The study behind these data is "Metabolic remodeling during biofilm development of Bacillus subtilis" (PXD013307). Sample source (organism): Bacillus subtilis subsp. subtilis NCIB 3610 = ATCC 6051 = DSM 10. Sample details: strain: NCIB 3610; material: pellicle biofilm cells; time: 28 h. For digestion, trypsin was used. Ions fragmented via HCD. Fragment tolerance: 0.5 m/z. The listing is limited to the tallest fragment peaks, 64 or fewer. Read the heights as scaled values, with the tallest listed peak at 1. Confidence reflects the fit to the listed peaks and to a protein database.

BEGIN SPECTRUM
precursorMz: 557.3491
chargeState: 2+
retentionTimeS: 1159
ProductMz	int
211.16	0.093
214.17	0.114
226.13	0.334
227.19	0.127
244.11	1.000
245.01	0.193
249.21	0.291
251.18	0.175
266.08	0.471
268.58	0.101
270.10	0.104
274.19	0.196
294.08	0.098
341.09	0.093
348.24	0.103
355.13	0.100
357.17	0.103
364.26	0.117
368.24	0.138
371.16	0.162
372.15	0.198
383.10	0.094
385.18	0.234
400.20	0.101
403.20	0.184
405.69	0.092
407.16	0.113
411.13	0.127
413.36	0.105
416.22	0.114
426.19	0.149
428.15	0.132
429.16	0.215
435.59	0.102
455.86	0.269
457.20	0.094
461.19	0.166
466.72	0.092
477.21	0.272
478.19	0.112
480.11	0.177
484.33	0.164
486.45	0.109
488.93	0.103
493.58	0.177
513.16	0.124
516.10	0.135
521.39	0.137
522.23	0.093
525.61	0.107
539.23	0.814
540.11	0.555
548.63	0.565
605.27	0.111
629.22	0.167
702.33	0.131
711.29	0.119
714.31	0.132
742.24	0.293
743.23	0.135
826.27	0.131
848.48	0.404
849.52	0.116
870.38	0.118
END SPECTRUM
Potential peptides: {"HQHLLIKPK": "99%"}
Elemental formula: C52H88N16O11
Theoretical neutral mass: 1112.6818 Da
Precursor mass error: +1.6 ppm
Intensity explained: 34%
Backbone bonds with an ion: 7 of 8
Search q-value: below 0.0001
From protein: Putative teichuronic acid biosynthesis glycosyltransferase TuaC (tuaC, O32272)
Location: 326-334
What each peak is: y(2)-H2O at 226.13; y(2) at 244.11; b(2) at 266.08; y(3)-NH3 at 355.13; y(3) at 372.15; b(3)-H2O at 385.18; b(3) at 403.20; y(8)++ at 488.93; b(4) at 516.10; prec-H2O++ at 548.63; b(5) at 629.22; y(7) at 848.48; y(7) isotope at 849.52; b(7) at 870.38